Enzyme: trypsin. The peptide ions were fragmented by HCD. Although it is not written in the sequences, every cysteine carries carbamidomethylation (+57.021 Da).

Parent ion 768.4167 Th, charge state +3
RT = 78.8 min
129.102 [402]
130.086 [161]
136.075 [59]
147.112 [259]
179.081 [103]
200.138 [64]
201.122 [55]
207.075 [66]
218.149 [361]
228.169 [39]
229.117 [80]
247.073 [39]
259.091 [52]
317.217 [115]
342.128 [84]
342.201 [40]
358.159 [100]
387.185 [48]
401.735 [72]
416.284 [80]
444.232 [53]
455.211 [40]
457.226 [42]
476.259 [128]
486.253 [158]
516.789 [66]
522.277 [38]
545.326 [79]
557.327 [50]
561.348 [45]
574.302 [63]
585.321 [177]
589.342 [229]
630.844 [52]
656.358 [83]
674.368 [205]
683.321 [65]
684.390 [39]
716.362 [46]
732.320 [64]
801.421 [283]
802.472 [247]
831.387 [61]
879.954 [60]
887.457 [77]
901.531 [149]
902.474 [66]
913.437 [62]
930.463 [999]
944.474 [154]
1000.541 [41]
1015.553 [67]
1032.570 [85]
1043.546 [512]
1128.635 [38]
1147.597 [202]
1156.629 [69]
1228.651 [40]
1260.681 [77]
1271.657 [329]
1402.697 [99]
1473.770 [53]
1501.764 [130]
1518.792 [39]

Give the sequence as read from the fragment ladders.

The precursor sits at m/z 768.4167 with charge 3+, so the neutral mass is 2302.228 Da.

Beginning at water plus a proton (19.018), read the y ions from the C-terminus:
y1 147.112: +128.094 = K
y2 218.149: +71.037 = A
y3 317.217: +99.068 = V
y4 416.284: +99.067 = V
y5 545.326: +129.042 = E
y6 674.368: +129.042 = E
y8 901.531: +227.163 = tentatively K + V, order unknown
y9 1032.570: +131.039 = M
y10 1147.597: +115.027 = D
y11 1260.681: +113.084 = L/I
Gap between the last y ion and the whole peptide (MH+): 1042.55 = a gap of unknown composition

We read the b series from the N-terminus, starting from a proton (1.007):
b1 207.075: +206.068 = Y with the terminal +43.01
b3 476.259: +269.184 = tentatively L/I + R, order unknown
b4 589.342: +113.083 = L/I
b6 801.421: +212.079 = tentatively D + P, order unknown
b7 930.463: +129.042 = E
b8 1043.546: +113.083 = L/I
b9 1156.629: +113.083 = L/I
b10 1271.657: +115.028 = D
b11 1402.697: +131.040 = M
b12 1501.764: +99.067 = V

From b 1501.764, y 674.368 and the neutral mass: 128.11 = K

These steps get as far as [Carbamyl]-Y[269.184 Da]L[212.079 Da]ELLDMVKEEVVAK, leaving the gaps open. Read L as L or I.

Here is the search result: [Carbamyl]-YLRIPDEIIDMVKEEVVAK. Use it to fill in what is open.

269.184 Da is LR, whose residues add up to 269.185.
212.079 Da is PD, whose residues add up to 212.080.
The whole peptide comes to 2302.224 Da, against 2302.228 measured.

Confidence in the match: almost certain
Peaks accounted for: 147.112 -> y1+, 218.149 -> y2+, 317.217 -> y3+, 416.284 -> y4+, 545.326 -> y5+, 674.368 -> y6+, 401.735 -> y7++, 901.531 -> y8+, 1032.570 -> y9+, 516.789 -> y9++, 1147.597 -> y10+, 574.302 -> y10++, 1260.681 -> y11+, 630.844 -> y11++, 207.075 -> b1+, 476.259 -> b3+, 589.342 -> b4+, 801.421 -> b6+, 930.463 -> b7+, 1043.546 -> b8+, 522.277 -> b8++, 1156.629 -> b9+, 1271.657 -> b10+, 1402.697 -> b11+, 1501.764 -> b12+, 879.954 -> b14++, 944.474 -> b15++, 129.102 -> y1-H2O+, 130.086 -> y1-NH3+, 200.138 -> y2-H2O+, 201.122 -> y2-NH3+, 656.358 -> y6-H2O+, 913.437 -> b7-NH3+, 457.226 -> b7-NH3++, 179.081 -> a1+, 561.348 -> a4+, 902.474 -> a7+, 1015.553 -> a8+, 1128.635 -> a9+, 1473.770 -> a12+, 228.169 -> VK internal, 229.117 -> ID internal, 247.073 -> DM internal, 259.091 -> EE internal, 342.128 -> PDE internal, 342.201 -> IID internal, 358.159 -> DEI internal, 387.185 -> KEE internal, 455.211 -> IPDE internal, 486.253 -> VKEE internal, 683.321 -> PDEIID internal, 136.075 -> immonium Y